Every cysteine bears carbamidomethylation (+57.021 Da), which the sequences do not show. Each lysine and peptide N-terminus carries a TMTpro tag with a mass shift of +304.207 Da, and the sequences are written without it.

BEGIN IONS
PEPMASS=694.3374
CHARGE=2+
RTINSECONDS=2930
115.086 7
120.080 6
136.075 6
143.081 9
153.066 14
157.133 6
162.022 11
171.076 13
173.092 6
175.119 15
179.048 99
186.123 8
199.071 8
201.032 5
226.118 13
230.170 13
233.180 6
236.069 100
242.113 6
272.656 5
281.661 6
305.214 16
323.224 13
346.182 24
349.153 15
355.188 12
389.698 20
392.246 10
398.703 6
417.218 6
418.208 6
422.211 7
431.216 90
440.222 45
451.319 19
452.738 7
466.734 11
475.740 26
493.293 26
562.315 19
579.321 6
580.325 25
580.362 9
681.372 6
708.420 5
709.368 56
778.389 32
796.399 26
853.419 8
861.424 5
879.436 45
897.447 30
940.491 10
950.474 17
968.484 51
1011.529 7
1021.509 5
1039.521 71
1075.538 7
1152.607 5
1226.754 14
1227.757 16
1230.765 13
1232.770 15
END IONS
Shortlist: {"STSESTAALGC": "99%"}
Elemental formula: C49[13C]7H95N13[15N]2O23S
Calculated monoisotopic mass: 1386.6621 Da
Mass error: -1.4 ppm
Bond coverage: 10 of 10
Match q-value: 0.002
Peptide ends: one end was not made by the enzyme
Matched peaks:
115.086 → AA-CO internal
143.081 → AA internal
173.092 → TA internal
179.048 → y1+
236.069 → y2+
305.214 → tag ion
349.153 → y3+
392.246 → b1+
493.293 → b2+
562.315 → b3-H2O+
580.325 → b3+
681.372 → a4+
709.368 → b4+
778.389 → b5-H2O+
796.399 → b5+
879.436 → b6-H2O+
897.447 → b6+
940.491 → a7+
950.474 → b7-H2O+
968.484 → b7+
1011.529 → a8+
1021.509 → b8-H2O+
1039.521 → b8+
1152.607 → b9+

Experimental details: This sample is of Homo sapiens origin. Protease for the digest: trypsin. Acquired on Orbitrap Exploris 480 with HCD.